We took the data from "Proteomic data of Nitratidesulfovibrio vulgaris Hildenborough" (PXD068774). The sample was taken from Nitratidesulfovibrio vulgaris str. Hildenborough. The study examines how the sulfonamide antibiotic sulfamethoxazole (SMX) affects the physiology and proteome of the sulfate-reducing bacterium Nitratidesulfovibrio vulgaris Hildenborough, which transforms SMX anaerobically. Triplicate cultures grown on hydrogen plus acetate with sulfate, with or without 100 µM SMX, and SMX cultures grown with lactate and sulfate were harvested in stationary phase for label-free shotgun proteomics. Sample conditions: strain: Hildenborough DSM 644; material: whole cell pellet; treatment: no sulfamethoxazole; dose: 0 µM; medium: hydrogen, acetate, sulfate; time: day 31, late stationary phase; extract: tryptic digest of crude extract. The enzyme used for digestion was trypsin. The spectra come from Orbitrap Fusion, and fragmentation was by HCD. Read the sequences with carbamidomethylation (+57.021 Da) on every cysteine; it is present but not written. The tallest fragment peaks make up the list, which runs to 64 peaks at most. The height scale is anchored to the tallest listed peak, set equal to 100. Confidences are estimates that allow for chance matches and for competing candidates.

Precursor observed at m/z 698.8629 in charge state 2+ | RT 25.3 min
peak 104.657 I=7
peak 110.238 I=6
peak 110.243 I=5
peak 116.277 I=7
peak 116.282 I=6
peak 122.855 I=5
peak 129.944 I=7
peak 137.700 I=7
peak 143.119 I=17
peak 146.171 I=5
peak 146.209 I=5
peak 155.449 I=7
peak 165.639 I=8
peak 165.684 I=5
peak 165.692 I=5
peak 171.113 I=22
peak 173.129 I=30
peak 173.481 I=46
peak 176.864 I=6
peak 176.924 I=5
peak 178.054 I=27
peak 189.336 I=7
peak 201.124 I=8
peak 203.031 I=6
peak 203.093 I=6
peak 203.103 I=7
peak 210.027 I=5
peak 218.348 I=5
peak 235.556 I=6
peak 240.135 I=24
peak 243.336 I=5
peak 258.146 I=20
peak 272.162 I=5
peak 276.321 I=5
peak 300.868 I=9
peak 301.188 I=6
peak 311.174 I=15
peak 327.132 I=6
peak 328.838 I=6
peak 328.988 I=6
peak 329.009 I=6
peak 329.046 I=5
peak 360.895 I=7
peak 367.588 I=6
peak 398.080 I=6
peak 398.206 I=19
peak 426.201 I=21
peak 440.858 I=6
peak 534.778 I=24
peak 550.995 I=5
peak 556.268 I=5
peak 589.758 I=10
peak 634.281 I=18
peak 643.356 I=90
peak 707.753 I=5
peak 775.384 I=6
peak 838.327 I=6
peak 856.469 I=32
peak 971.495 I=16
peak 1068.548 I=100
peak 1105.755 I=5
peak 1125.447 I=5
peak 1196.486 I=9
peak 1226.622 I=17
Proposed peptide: AVSAPDGGVPVSGQR
Probability correct: 90%
Precursor error: +0.4 ppm | Organism: Nitratidesulfovibrio vulgaris | Neutral mass: 1395.711 Da
Fragment assignments: y11+ (1068.55), y6+ (643.36), y9+ (856.47), b3-H2O+ (240.14), y11++ (534.78), b2+ (171.11), int. PDGGV (426.20), b3+ (258.15), a2+ (143.12), y13+ (1226.62), y10+ (971.50), b4-H2O+ (311.17), int. PDGG (327.13)